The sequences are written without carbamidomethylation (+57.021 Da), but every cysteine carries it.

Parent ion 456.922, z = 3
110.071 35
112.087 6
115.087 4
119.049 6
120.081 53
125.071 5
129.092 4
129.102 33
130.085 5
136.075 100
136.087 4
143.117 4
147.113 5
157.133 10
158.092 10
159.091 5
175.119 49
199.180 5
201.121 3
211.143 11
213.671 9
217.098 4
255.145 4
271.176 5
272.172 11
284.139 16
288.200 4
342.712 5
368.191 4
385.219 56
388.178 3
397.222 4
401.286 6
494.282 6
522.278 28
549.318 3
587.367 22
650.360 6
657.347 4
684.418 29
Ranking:
#1 RLDHYPWLLR	0.99
Modifications: none; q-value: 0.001; From protein: Cytochrome bd-I ubiquinol oxidase subunit 1 apoprotein (SAMN04488557_1365, A0A1I7N5G5)
Peaks accounted for: 175.119 is y1, 288.200 is y2, 401.286 is y3, 587.367 is y4, 684.418 is y5, 342.712 is y5++, 385.219 is b3, 522.278 is b4, 158.092 is y1-NH3, 271.176 is y2-NH3, 368.191 is b3-NH3, 494.282 is a4, 284.139 is internal-PW, 397.222 is internal-PWL, 110.071 is imm(H), 112.087 is imm(R-NH3), 136.075 is imm(Y), 159.091 is imm(W)

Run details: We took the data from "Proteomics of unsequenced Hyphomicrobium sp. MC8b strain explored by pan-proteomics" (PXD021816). Taxonomy: Hyphomicrobium sp. MC8b. Recorded for this sample: strain: MC8b; material: cells; medium: mineral minimal medium; time: exponential phase; genome: PRJEB40967. Digestion was done with trypsin. The spectra were recorded on Q Exactive HF.